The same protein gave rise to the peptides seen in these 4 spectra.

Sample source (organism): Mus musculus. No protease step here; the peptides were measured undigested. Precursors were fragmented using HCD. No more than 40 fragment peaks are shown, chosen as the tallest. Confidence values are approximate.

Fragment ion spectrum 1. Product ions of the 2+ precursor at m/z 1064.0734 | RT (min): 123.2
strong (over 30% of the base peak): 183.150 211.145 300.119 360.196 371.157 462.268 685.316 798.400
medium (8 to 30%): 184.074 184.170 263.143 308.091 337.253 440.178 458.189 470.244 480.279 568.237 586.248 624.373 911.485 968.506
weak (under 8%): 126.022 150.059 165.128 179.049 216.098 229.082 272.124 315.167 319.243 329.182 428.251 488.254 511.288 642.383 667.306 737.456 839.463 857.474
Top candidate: [Acetyl]-ADAASQVLLGSGLTILSQPLM
Assignment confidence: secure
Identified fragments:
| m/z | ion |
|---|---|
| 150.06 | y1 |
| 183.15 | PL-28 internal |
| 211.15 | PL internal |
| 216.10 | SQ internal |
| 229.08 | b2 |
| 263.14 | y2 |
| 272.12 | a3 |
| 300.12 | b3 |
| 315.17 | SQV internal |
| 329.18 | LSQ internal |
| 360.20 | y3 |
| 371.16 | b4 |
| 428.25 | SQVL internal |
| 440.18 | b5-18 |
| 458.19 | b5 |
| 470.24 | y4-18 |
| 488.25 | y4 |
| 568.24 | b6-18 |
| 586.25 | b6 |
| 667.31 | b7-18 |
| 685.32 | b7 |
| 798.40 | b8 |
| 911.49 | b9 |
| 968.51 | b10 |

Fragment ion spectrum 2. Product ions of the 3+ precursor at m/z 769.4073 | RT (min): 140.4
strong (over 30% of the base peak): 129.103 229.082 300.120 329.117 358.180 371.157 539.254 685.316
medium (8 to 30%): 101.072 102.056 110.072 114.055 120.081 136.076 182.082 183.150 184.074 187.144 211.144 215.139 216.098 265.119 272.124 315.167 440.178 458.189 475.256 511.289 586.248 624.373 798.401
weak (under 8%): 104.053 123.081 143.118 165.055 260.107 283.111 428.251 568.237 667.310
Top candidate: [Acetyl]-ADAASQVLLGSGLTILSQPLM[Oxidation]Y
Assignment confidence: secure
Identified fragments:
| m/z | ion |
|---|---|
| 101.07 | imm Q |
| 104.05 | imm M |
| 114.06 | b1 |
| 136.08 | imm Y |
| 182.08 | y1 |
| 183.15 | PL-28 internal |
| 187.14 | LT-28 internal |
| 211.14 | PL internal |
| 215.14 | LT internal |
| 216.10 | SQ internal |
| 229.08 | b2 |
| 265.12 | y2-64 |
| 272.12 | a3 |
| 300.12 | b3 |
| 315.17 | SQV internal |
| 329.12 | y2 |
| 358.18 | PLM[Oxidation] internal |
| 371.16 | b4 |
| 428.25 | SQVL internal |
| 440.18 | b5-18 |
| 458.19 | b5 |
| 475.26 | y4-64 |
| 539.25 | y4 |
| 568.24 | b6-18 |
| 586.25 | b6 |
| 667.31 | y5 |
| 685.32 | b7 |
| 798.40 | b8 |

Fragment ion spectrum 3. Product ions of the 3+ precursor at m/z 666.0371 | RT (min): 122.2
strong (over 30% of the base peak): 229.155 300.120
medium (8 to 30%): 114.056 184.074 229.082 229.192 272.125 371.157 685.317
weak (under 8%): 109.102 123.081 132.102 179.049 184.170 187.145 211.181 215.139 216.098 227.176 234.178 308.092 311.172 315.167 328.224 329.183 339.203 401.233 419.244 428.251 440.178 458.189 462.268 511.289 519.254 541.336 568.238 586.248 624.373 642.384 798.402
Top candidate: [Acetyl]-ADAASQVLLGSGLTILSQPL
Assignment confidence: secure
Identified fragments:
| m/z | ion |
|---|---|
| 114.06 | b1 |
| 132.10 | y1 |
| 187.15 | LT-28 internal |
| 215.14 | LT internal |
| 216.10 | SQ internal |
| 227.18 | LL internal |
| 229.08 | b2 |
| 229.16 | y2 |
| 272.13 | a3 |
| 300.12 | b3 |
| 311.17 | LSQ-18 internal |
| 315.17 | SQV internal |
| 328.22 | LTI internal |
| 329.18 | LSQ internal |
| 339.20 | y3-18 |
| 371.16 | b4 |
| 428.25 | SQVL internal |
| 440.18 | b5-18 |
| 458.19 | b5 |
| 568.24 | b6-18 |
| 586.25 | b6 |
| 685.32 | b7 |
| 798.40 | b8 |

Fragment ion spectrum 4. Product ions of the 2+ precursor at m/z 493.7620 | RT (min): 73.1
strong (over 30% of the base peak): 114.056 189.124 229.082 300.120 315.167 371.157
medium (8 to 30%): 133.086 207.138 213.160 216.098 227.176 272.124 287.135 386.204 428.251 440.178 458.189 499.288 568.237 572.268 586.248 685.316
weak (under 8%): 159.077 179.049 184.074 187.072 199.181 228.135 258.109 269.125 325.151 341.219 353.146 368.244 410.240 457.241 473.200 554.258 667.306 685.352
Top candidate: [Acetyl]-ADAASQVLLG
Assignment confidence: secure
Identified fragments:
| m/z | ion |
|---|---|
| 114.06 | b1 |
| 159.08 | AS internal |
| 187.07 | DA internal |
| 189.12 | y2 |
| 199.18 | LL-28 internal |
| 213.16 | VL internal |
| 216.10 | SQ internal |
| 227.18 | LL internal |
| 228.14 | QV internal |
| 229.08 | b2 |
| 258.11 | DAA internal |
| 269.13 | ASQ-18 internal |
| 272.12 | a3 |
| 287.14 | ASQ internal |
| 300.12 | b3 |
| 315.17 | SQV internal |
| 341.22 | QVL internal |
| 353.15 | b4-18 |
| 371.16 | b4 |
| 386.20 | ASQV internal |
| 428.25 | SQVL internal |
| 440.18 | b5-18 |
| 458.19 | b5 |
| 568.24 | b6-18 |
| 586.25 | b6 |
| 667.31 | b7-18 |
| 685.32 | b7 |

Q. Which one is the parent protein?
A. Mitochondrial carrier homolog 2 (Mtch2, Q791V5).

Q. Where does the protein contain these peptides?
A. ADAASQVLLG (2-11), ADAASQVLLGSGLTILSQPL (2-21), ADAASQVLLGSGLTILSQPLM (2-22), ADAASQVLLGSGLTILSQPLMY (2-23).

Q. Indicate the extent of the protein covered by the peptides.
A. Covered: 22 of 303 residues = 7%.